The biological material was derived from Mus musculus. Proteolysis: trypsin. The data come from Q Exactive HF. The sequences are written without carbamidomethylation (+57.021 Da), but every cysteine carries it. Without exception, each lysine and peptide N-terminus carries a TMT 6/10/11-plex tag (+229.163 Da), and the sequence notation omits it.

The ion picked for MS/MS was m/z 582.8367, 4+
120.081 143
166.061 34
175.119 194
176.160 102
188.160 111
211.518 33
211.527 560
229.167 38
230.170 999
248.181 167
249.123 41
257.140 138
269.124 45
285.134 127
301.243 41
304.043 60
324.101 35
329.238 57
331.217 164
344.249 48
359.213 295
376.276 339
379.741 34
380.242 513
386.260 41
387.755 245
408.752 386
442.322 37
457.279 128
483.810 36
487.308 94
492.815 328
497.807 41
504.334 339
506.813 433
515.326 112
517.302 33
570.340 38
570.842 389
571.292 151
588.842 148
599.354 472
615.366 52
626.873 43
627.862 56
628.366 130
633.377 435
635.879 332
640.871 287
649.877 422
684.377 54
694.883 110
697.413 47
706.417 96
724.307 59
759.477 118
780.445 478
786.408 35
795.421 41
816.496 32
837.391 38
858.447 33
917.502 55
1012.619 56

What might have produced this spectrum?
KGDGPVQGTIHFEQK (99%)

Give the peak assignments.
376.276: y1; 504.334: y2; 633.377: y3; 780.445: y4; 917.502: y5; 759.477: b3; 380.242: b3^2; 816.496: b4; 408.752: b4^2; 457.279: b5^2; 1012.619: b6; 506.813: b6^2; 570.842: b7^2; 599.354: b8^2; 649.877: b9^2; 706.417: b10^2; 487.308: y2-NH3; 615.366: y3-H2O; 497.807: b6-H2O^2; 640.871: b9-H2O^2; 697.413: b10-H2O^2; 257.140: internal HF-CO; 285.134: internal HF; 120.081: Imm-F; 230.170: intact tag

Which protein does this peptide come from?
Superoxide dismutase [Cu-Zn] (Sod1, P08228), residues 10 to 24.

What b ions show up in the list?
b3, b4, b5, b6, b7, b8, b9 and b10.

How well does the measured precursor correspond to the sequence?
Theoretical m/z 582.8374; mass error -1.3 ppm.